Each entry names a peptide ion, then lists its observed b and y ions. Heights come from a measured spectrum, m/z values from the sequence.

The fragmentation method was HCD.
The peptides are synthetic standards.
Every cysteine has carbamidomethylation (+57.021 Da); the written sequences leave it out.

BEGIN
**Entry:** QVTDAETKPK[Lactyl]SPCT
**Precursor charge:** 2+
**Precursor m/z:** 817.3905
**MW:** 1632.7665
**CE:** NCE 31
# ProductMz  rel_int  annotation
1170.60  317  b10+
970.48  652  b9+
873.43  109  b8+
761.35  363  y6+
757.86  221  b13++
677.85  425  b12++
644.29  212  b6+
629.32  295  b11++
515.25  1515  b5+
444.21  2114  b4+
329.18  5815  b3+
280.10  718  y2+
228.13  10000  b2+
120.07  1071  y1+
END

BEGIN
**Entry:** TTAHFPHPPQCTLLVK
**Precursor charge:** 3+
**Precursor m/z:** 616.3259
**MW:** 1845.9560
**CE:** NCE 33
# ProductMz  rel_int  annotation
1488.71  161  b13+
1436.77  117  y12+
1289.70  1545  y11+
1114.54  156  b10+
1055.59  5566  y9+
986.48  309  b9+
958.54  3208  y8+
889.43  177  b8+
873.46  314  y15++
861.49  526  y7+
850.93  153  b15++
822.94  1220  y14++
801.40  1230  b14++
792.38  4570  b7+
787.42  1038  y13++
744.86  2891  b13++
733.43  597  y6+
718.89  1204  y12++
688.31  1553  b12++
655.32  439  b6+
645.36  925  y11++
637.79  928  b11++
596.83  1365  y10++
573.40  313  y5+
558.27  4792  b5+
557.78  652  b10++
528.30  10000  y9++
479.77  2573  y8++
472.35  233  y4+
445.22  131  b8++
411.20  2681  b4+
396.69  1100  b7++
359.27  719  y3+
274.14  83  b3+
246.18  3096  y2+
203.10  1228  b2+
147.11  5088  y1+
END

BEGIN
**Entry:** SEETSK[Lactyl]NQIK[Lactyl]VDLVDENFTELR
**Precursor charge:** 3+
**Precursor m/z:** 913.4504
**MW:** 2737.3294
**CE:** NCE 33
# ProductMz  rel_int  annotation
1649.84  767  y13+
1449.72  2068  y12+
1350.65  3342  y11+
1289.62  768  b10+
1235.63  2571  y10+
1122.54  5215  y9+
1089.51  2544  b9+
1023.47  10000  y8+
976.42  1830  b8+
908.45  3708  y7+
848.36  898  b7+
779.40  2673  y6+
734.32  662  b6+
665.36  950  y5+
518.29  1581  y4+
417.25  1292  y3+
346.12  844  b3+
288.20  2761  y2+
217.08  2546  b2+
175.12  3215  y1+
END

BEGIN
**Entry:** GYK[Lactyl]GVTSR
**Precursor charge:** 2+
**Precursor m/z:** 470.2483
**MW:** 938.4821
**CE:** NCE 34
# ProductMz  rel_int  annotation
719.40  5308  y6+
519.29  10000  y5+
478.23  147  b4+
462.27  1069  y4+
421.21  953  b3+
383.19  51  b7++
363.20  1617  y3+
360.21  1080  y6++
262.15  400  y2+
221.09  609  b2+
175.12  2139  y1+
END

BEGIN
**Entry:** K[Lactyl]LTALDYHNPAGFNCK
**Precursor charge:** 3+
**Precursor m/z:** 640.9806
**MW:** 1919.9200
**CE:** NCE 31
# ProductMz  rel_int  annotation
1353.68  484  b12+
1296.66  269  b11+
1128.57  341  b9+
1014.53  598  b8+
907.41  857  y8+
887.91  828  b15++
877.47  2302  b7+
793.37  171  y7+
714.40  1335  b6+
696.31  459  y6+
625.28  4031  y5+
599.38  365  b5+
522.74  146  y9++
507.77  1107  b8++
415.26  9248  b3+
314.21  10000  b2+
147.11  2191  y1+
END

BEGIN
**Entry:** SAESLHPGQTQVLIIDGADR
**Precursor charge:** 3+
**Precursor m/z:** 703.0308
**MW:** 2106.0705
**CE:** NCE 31
# ProductMz  rel_int  annotation
1574.85  45  b15+
1482.79  242  y14+
1461.77  54  b14+
1348.69  1570  b13+
1235.60  3069  b12+
1136.53  2725  b11+
1099.61  58  y10+
1008.47  1082  b10+
971.55  2437  y9+
910.49  686  y17++
907.43  1190  b9+
873.95  41  b17++
872.48  6167  y8+
810.43  51  y15++
779.37  33  b8+
759.40  8960  y7+
741.90  325  y14++
674.85  1246  b13++
646.32  10000  y6+
625.29  1771  b6+
618.30  3579  b12++
568.77  1265  b11++
550.31  101  y10++
533.23  7388  y5+
504.74  831  b10++
488.24  692  b5+
454.22  197  b9++
418.20  8418  y4+
380.20  332  y7++
375.15  326  b4+
361.18  200  y3+
323.66  147  y6++
290.15  739  y2+
288.12  1975  b3+
181.10  193  y3++
175.12  7095  y1+
159.08  5591  b2+
END

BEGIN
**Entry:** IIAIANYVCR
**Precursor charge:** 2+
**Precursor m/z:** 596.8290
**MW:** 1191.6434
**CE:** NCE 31
# ProductMz  rel_int  annotation
1079.57  768  y9+
1018.54  5  b9+
966.48  10000  y8+
895.45  2734  y7+
782.36  6572  y6+
759.44  8  b7+
711.32  2382  y5+
483.74  14  y8++
482.33  97  b5+
448.23  382  y7++
434.22  811  y3+
411.30  183  b4+
391.68  73  y6++
335.15  583  y2+
298.21  4751  b3+
227.18  5840  b2+
175.12  1356  y1+
END

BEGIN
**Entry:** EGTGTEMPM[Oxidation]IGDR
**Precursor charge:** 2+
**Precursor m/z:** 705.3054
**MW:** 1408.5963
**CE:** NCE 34
# ProductMz  rel_int  annotation
1280.56  143  y12+
1223.54  223  y11+
1122.49  1455  y10+
1065.47  1146  y9+
964.42  2495  y8+
835.38  3699  y7+
706.27  92  b7+
704.34  10000  y6+
607.29  489  y5+
575.23  202  b6+
460.25  1040  y4+
418.19  488  y7++
352.67  1268  y6++
347.17  2128  y3+
345.14  219  b4+
290.15  431  y2+
288.12  787  b3+
187.07  954  b2+
175.12  3157  y1+
END

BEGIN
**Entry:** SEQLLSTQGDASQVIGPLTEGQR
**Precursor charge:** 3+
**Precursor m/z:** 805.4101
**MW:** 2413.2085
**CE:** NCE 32
# ProductMz  rel_int  annotation
1345.62  612  b13+
1284.69  648  y12+
1217.56  1543  b12+
1197.66  1415  y11+
1099.57  859  y21++
1069.60  1880  y10+
970.53  7778  y9+
887.45  2257  b8+
857.45  7690  y8+
828.42  1520  y16++
800.43  8945  y7+
764.39  757  y15++
703.37  1371  y6+
658.34  306  b6+
590.29  5112  y5+
571.31  2793  b5+
489.24  582  y4+
458.22  3958  b4+
429.23  549  y8++
400.72  4106  y7++
360.20  3513  y3+
345.14  5073  b3+
303.18  674  y2+
245.12  2216  y4++
217.08  4751  b2+
175.12  10000  y1+
END

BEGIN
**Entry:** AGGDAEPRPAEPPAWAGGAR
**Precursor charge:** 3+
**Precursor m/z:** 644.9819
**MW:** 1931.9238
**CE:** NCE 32
# ProductMz  rel_int  annotation
1316.62  280  b14+
1179.59  872  y12+
1148.53  192  b12+
1051.48  6978  b11+
931.45  1344  y19++
902.94  2009  y18++
882.46  3105  y9+
874.43  958  y17++
851.40  156  b9+
844.39  132  b18++
816.92  3425  y16++
785.41  5825  y8+
781.40  2275  y15++
754.35  206  b8+
751.85  165  b15++
716.88  10000  y14++
688.35  3186  y7+
668.35  312  y13++
658.82  170  b14++
623.30  1328  b13++
617.32  4331  y6+
590.30  115  y12++
526.24  489  b11++
501.19  970  b6+
461.72  195  b10++
441.73  9336  y9++
431.24  3245  y5+
393.21  1689  y8++
372.15  993  b5+
360.20  2113  y4+
309.16  162  y6++
303.18  201  y3+
301.11  2527  b4+
246.16  87  y2+
186.09  1715  b3+
175.12  3132  y1+
129.07  3525  b2+
END

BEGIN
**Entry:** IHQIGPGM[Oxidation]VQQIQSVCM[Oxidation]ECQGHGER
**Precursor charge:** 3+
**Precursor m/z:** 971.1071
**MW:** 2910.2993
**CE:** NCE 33
# ProductMz  rel_int  annotation
1077.55  1099  b10+
949.49  989  b9+
850.42  1263  b8+
683.32  1086  y6+
603.31  1038  b11++
555.26  2922  y5+
549.31  714  b5+
498.24  1252  y4+
492.29  1973  b4+
475.25  1123  b9++
425.72  1002  b8++
379.21  10000  b3+
361.18  2881  y3+
251.15  9658  b2+
175.12  1696  y1+
END

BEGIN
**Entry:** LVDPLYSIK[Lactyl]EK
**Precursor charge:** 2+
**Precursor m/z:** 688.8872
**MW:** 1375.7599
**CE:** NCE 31
# ProductMz  rel_int  annotation
1263.68  172  y10+
1164.61  8643  y9+
1101.62  347  b9+
1049.59  10000  y8+
952.53  2227  y7+
839.45  8862  y6+
676.39  7988  y5+
632.35  501  y10++
615.83  279  b10++
589.36  2408  y4+
582.81  572  y9++
538.32  599  b5+
525.30  6655  y8++
476.27  3862  y3+
328.19  5938  b3+
276.16  1117  y2+
213.16  7607  b2+
147.11  7358  y1+
END

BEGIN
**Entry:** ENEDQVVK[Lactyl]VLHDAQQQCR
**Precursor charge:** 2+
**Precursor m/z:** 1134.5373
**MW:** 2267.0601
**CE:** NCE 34
# ProductMz  rel_int  annotation
1363.69  1714  b11+
1113.54  2202  b9+
1014.47  1382  b8+
814.36  1671  b7+
715.29  4385  b6+
616.22  4272  b5+
488.16  2695  b4+
373.14  2250  b3+
244.09  4587  b2+
175.12  10000  y1+
END